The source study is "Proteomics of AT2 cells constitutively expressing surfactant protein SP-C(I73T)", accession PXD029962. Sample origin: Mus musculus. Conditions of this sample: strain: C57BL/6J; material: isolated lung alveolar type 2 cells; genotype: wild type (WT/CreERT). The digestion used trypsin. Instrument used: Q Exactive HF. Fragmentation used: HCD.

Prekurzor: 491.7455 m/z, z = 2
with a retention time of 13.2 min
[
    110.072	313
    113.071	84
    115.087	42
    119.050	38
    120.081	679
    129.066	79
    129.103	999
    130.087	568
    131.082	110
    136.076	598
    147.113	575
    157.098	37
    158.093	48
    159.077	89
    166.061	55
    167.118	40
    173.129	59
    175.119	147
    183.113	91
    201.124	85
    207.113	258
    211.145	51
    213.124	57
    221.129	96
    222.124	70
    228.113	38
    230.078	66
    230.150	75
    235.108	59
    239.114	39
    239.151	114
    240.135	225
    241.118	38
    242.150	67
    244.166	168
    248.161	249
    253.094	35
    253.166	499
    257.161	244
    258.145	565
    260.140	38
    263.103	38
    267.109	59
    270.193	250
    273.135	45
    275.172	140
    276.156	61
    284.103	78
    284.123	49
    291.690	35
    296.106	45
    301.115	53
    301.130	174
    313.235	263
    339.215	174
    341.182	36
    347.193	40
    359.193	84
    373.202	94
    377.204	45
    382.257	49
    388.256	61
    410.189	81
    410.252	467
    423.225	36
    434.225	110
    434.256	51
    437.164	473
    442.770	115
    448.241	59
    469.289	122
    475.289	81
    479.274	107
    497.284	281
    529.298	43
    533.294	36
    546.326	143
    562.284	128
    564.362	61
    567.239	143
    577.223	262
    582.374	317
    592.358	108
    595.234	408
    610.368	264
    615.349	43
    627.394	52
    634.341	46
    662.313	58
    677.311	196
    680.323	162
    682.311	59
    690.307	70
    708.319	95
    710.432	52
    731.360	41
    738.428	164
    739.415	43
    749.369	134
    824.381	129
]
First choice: C[Pyro-carbamidomethyl]HLNSIQK (50%); or another sequence or form (50%)
Observed mass: 981.476 Da
Peak identities: {"imm. H": 110.07, "y1-H2O+": 129.10, "y1-NH3+": 130.09, "y1+": 147.11, "y2-H2O+": 257.16, "y2-NH3+": 258.15, "y2+": 275.17, "y3+": 388.26, "y4+": 475.29, "a5+": 567.24, "b5-H2O+": 577.22, "b5+": 595.23, "a6+": 680.32, "b6-H2O+": 690.31, "b6+": 708.32}